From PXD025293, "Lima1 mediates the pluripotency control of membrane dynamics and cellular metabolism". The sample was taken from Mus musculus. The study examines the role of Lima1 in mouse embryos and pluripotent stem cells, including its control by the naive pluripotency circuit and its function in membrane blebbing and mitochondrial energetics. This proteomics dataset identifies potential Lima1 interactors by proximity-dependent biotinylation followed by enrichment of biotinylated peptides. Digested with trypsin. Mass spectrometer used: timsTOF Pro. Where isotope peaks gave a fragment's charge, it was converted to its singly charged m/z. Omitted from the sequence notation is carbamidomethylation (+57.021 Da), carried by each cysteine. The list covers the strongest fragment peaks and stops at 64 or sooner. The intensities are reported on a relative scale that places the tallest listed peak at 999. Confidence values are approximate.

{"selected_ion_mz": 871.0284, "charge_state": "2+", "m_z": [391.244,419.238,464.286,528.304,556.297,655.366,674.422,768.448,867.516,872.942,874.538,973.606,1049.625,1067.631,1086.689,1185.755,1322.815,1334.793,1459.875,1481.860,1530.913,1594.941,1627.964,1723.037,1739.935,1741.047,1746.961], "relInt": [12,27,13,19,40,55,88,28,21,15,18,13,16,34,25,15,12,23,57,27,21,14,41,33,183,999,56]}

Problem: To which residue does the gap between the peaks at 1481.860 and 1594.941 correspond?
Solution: Taking the difference yields 113.081, in agreement with leucine or isoleucine (L/I), residue mass 113.084.

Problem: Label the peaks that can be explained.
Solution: 464.286 = y4, 674.422 = y6, 874.538 = y8, 973.606 = y9, 1086.689 = y10, 1185.755 = y11, 1322.815 = y12, 1459.875 = y13, 1530.913 = y14, 1627.964 = y15, 419.238 = b4, 556.297 = b5, 655.366 = b6, 768.448 = b7, 867.516 = b8, 1067.631 = b10, 1334.793 = b13, 1481.860 = b14, 1594.941 = b15, 1049.625 = b10-H2O, 391.244 = a4, 528.304 = a5, 1741.047 = precursor

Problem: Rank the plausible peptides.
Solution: LPAHHVIVTVPLGFLK (secure, 99%)